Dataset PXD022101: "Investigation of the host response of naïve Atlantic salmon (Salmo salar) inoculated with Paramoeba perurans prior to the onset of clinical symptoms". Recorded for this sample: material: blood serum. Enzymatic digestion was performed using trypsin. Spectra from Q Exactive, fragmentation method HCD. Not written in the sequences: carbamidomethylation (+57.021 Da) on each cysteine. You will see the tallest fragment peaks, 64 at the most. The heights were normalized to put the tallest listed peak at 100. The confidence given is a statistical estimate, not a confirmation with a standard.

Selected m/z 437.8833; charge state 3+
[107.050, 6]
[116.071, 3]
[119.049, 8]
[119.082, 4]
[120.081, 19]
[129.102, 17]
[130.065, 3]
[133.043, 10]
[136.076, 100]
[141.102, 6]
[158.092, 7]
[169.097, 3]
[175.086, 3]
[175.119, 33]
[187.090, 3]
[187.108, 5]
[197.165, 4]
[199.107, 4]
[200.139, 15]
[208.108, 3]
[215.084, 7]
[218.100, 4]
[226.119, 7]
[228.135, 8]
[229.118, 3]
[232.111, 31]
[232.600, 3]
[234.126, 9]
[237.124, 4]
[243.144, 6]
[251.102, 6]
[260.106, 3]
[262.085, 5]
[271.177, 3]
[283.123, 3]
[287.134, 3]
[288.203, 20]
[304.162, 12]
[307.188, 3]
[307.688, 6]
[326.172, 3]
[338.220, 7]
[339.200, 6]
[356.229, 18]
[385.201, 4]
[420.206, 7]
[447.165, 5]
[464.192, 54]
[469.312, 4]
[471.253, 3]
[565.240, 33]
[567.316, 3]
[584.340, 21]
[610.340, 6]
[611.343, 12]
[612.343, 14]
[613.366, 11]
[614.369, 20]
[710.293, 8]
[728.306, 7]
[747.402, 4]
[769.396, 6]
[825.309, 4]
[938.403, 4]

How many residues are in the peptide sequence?
Its length is 10 residues.

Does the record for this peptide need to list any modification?
No reportable modification.

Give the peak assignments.
175.119  y1 +R
304.162  y2 +E
464.192  y3 +C
232.600  y3++
565.240  y4 +T
283.123  y4++
728.306  y5 +Y
243.144  b2 +KN
356.229  b3 +I
469.312  b4 +L
584.340  b5 +D
747.402  b6 +Y
158.092  y1-NH3
287.134  y2-NH3
447.165  y3-NH3
710.293  y5-H2O
938.403  y7-H2O
226.119  b2-NH3
338.220  b3-H2O
339.200  b3-NH3
567.316  b5-NH3
200.139  internal-NI-CO
228.135  internal-NI
229.118  internal-LD
262.085  internal-TC
133.043  C(cam) immonium
136.076  Y immonium

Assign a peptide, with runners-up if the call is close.
KNILDYTCER 0.99